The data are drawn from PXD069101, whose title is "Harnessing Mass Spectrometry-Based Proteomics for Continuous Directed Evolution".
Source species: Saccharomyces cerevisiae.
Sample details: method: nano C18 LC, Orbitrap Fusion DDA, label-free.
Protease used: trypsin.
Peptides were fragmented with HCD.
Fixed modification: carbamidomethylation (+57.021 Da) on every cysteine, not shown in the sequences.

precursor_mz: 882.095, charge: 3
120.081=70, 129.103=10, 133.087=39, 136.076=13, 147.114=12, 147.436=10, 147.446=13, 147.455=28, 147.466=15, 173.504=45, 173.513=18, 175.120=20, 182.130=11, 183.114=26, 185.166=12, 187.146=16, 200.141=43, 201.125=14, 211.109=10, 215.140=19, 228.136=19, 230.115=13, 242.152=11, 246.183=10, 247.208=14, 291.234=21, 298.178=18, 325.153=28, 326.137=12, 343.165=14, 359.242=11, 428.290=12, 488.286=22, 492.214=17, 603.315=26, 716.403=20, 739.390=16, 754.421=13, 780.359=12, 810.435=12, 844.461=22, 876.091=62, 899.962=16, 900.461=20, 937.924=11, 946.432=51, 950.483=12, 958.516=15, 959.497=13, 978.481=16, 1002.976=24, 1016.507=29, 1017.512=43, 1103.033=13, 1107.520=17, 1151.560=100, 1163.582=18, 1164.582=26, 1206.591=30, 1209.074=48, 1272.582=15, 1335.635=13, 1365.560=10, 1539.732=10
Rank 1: QVDPSLLGFQGSTEFGDQLDEALR with a sodium ion in place of a proton (+21.982 Da); the site is not settled
Reliability: probable
Protein: Carbamoyl phosphate synthase arginine-specific large chain (CPA2, P03965)
Residues: 418-441
Measured neutral mass: 2643.263 Da
What each peak is:
y1: 175.120
y3: 359.242
y4: 488.286
y5: 603.315
y6: 716.403
y7: 844.461
y9: 1016.507
y10: 1163.582
y14^2: 780.359
y17^2: 946.432
y18^2: 1002.976
y20^2: 1103.033
y21^2: 1151.560
y22^2: 1209.074
b2: 228.136
b3: 343.165
b8: 810.435
y17-NH3^2: 937.924
b2-NH3: 211.109
b3-H2O: 325.153
b3-NH3: 326.137
a2: 200.141
parent-H2O^3: 876.091
internal-SL-H2O: 183.114
internal-SL: 201.125
internal-QL: 242.152
internal-PSL: 298.178
Imm-F: 120.081